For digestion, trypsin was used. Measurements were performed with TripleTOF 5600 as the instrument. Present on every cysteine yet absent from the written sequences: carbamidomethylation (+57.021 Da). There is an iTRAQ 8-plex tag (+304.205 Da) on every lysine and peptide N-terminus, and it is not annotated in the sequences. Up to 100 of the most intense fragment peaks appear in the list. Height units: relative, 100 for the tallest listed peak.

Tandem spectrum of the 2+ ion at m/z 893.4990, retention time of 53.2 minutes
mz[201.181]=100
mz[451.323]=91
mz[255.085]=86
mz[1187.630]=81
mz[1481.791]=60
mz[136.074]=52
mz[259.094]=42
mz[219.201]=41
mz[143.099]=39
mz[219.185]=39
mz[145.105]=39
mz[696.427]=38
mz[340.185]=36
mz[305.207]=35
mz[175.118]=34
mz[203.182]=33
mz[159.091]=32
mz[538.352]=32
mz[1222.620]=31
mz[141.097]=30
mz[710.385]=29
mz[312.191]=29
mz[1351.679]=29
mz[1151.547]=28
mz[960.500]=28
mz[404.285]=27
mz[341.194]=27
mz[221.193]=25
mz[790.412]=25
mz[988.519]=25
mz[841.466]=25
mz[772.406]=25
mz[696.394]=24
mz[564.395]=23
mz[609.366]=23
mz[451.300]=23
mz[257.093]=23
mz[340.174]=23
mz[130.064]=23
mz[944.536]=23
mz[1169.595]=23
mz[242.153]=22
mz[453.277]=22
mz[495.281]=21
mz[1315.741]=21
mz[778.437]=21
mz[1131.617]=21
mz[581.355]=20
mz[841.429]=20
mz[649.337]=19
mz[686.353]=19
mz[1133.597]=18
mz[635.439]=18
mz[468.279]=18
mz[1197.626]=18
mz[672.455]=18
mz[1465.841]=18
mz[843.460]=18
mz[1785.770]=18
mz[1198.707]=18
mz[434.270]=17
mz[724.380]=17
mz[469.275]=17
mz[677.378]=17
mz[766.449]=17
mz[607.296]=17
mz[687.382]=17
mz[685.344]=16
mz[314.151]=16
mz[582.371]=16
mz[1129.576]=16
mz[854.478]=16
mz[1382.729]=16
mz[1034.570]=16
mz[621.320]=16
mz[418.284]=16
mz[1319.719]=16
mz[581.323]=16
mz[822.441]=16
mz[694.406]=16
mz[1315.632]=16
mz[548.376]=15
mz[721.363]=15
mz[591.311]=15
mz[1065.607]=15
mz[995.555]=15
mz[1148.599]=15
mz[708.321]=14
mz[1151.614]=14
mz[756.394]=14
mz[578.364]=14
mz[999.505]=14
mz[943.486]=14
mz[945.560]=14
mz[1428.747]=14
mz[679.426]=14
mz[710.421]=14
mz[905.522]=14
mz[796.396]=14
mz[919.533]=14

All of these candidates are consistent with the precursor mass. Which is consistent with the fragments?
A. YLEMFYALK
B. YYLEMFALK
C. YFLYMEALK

YLEMFYALK, candidate A. b and y ions that find a matching peak: 9 for A, 5 for B and 5 for C.

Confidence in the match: 99%
What each peak is: immonium Y = 136.07 | y1 = 451.32 | b1 = 468.28 | y2 = 564.40 | b2 = 581.36 | y3 = 635.44 | b4 = 841.43 | y5 = 945.56 | b5 = 988.52 | y7-H2O = 1187.63 | b7 = 1222.62